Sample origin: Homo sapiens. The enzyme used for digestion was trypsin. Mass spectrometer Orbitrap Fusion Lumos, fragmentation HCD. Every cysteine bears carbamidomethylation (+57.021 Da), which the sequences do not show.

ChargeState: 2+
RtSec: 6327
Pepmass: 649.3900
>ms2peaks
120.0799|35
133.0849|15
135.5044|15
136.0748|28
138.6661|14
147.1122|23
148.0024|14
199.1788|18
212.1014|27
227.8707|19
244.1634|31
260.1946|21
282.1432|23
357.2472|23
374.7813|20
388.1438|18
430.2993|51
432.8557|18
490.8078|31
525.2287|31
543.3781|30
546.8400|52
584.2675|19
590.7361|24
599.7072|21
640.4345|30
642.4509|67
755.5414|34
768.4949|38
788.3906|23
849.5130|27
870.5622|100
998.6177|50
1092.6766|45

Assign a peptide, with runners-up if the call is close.
EGLQDIVIGIIK, 99%

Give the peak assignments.
870.5622 -> y8+ | 642.4509 -> y6+ | 430.2993 -> y4+ | 998.6177 -> y9+ | 755.5414 -> y7+ | 525.2287 -> b5-H2O+ | 490.8078 -> y9-H2O++ | 543.3781 -> y5+ | 282.1432 -> b3-H2O+ | 147.1122 -> y1+ | 260.1946 -> y2+

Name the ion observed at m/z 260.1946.
Peak m/z 260.1946 -> y2+: the last 2 residues (IK), charge 1+.

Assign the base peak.
The ion y8+ accounts for m/z 870.5622: the last 8 residues (DIVIGIIK), charge 1+.